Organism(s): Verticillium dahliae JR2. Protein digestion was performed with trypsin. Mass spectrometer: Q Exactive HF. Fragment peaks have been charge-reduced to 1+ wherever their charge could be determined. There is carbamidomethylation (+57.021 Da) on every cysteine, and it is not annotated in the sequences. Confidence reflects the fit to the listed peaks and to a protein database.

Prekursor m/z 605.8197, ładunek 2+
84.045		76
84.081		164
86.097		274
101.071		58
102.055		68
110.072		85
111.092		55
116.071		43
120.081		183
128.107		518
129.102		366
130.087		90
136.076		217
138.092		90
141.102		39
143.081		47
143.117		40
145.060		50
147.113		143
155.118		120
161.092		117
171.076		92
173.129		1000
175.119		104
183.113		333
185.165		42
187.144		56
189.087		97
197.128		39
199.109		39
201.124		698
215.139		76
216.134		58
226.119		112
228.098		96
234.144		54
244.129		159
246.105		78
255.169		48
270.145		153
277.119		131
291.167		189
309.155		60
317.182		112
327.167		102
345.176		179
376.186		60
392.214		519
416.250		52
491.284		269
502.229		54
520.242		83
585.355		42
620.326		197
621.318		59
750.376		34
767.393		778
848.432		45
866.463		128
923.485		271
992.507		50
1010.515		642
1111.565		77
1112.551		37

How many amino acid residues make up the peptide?
Peptide length = 12 residues.

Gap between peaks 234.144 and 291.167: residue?
Taking the difference yields 57.023, in agreement with glycine (G), residue mass 57.021.

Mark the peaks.
147.113 y1 +K, 234.144 y2 +S, 291.167 y3 +G, 392.214 y4 +T, 491.284 y5 +V, 620.326 y6 +E, 767.393 y7 +F, 866.463 y8 +V, 923.485 y9 +G, 1010.515 y10 +S, 1111.565 y11 +T, 201.124 b2 +VT, 345.176 b4 +SG, 129.102 y1-H2O, 130.087 y1-NH3, 216.134 y2-H2O, 992.507 y10-H2O, 183.113 b2-H2O, 270.145 b3-H2O, 327.167 b4-H2O, 173.129 a2, 317.182 a4, 145.060 int(SG), 161.092 int(TS-CO), 171.076 int(TS-H2O), 189.087 int(TS), 226.119 int(SGV-H2O), 244.129 int(SGV), 277.119 int(FE), 376.186 int(VFE), 84.045 Imm-E-H2O, 84.081 Imm-K-NH3, 102.055 Imm-E, 120.081 Imm-F

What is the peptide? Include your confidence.
- VTSGVFEVTGSK	0.99

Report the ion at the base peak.
At m/z 173.129 the ion is a2, which denotes the first 2 residues (VT), charge 1+, minus CO.

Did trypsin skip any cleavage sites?
None were missed.

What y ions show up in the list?
y1, y2, y3, y4, y5, y6, y7, y8, y9, y10 and y11.

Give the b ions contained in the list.
b2 and b4.